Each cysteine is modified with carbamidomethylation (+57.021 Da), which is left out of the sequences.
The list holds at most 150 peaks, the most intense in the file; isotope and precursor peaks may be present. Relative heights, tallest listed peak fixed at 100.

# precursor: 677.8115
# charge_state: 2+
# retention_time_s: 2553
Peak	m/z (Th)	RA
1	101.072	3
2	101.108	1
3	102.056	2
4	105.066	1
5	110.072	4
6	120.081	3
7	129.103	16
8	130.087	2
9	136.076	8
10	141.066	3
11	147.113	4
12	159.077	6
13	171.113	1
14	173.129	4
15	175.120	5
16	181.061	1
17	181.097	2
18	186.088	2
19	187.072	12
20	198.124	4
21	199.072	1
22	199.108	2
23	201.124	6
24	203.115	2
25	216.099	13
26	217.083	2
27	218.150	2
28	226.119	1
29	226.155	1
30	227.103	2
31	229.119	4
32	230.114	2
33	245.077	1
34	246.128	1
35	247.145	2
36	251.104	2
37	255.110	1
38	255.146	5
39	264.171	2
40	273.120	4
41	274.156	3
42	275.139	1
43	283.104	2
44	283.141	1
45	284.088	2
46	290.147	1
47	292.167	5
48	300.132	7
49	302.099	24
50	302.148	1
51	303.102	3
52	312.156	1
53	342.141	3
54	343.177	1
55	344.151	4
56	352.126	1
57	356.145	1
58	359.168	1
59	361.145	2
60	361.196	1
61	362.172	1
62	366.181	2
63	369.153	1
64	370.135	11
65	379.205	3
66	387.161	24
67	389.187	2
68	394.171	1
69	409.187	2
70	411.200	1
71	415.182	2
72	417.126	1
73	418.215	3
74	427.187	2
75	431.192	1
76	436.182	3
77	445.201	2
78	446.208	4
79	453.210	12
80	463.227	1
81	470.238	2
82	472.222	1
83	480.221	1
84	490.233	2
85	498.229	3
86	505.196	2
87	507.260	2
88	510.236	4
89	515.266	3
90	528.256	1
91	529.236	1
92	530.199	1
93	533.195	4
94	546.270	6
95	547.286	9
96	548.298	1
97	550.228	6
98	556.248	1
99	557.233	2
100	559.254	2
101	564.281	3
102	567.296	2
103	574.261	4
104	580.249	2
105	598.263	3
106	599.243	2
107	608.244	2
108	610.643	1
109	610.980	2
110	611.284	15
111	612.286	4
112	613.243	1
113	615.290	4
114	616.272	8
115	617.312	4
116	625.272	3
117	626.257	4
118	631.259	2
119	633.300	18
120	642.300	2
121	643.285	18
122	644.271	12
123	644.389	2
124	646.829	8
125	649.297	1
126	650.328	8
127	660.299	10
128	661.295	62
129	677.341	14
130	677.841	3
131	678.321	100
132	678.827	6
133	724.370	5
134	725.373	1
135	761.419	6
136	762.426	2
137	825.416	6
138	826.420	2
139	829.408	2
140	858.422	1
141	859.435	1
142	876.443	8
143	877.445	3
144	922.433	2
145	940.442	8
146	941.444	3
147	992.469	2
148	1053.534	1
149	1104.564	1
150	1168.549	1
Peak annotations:
175.120	y1
409.187	y3
510.236	y4
611.284	y5
724.370	y6
825.416	y7
940.442	y8
1053.534	y9
1168.549	y10
649.297	y11++
187.072	b2
302.099	b3
415.182	b4
631.259	b6
547.286	y5-CH4SO
761.419	y7-CH4SO
876.443	y8-CH4SO
922.433	y8-H2O
1104.564	y10-CH4SO
284.088	b3-H2O
613.243	b6-H2O
159.077	a2
102.056	immonium E
303.102	b3 iso1
612.286	y5 iso1
725.373	y6 iso1
762.426	y7-CH4SO iso1
826.420	y7 iso1
877.445	y8-CH4SO iso1
941.444	y8 iso1
What it could be:
* GEDLDTITTSM[Oxidation]R (confidence 99%)
Modifications: oxidation on M11; Formula: C53H91N15O24S; Bond coverage: 10 of 11; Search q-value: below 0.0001; Protein: Glycerol-3-phosphate dehydrogenase [NAD(+)] (GPD, D7FY39); Location: 274-285; Taxon: Ectocarpus siliculosus; Order not fixed by the main ion series: S10-M11

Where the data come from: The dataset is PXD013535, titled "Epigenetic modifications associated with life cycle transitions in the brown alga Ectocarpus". The analysed material came from Ectocarpus siliculosus. Conditions of this sample: strain: Ec32; material: histones from isolated nuclei; extract: acid-extracted histones, SDS-PAGE gel band, protease digest. Cleavage enzyme: trypsin. Fragment spectra were generated by HCD and measured on Q Exactive HF-X.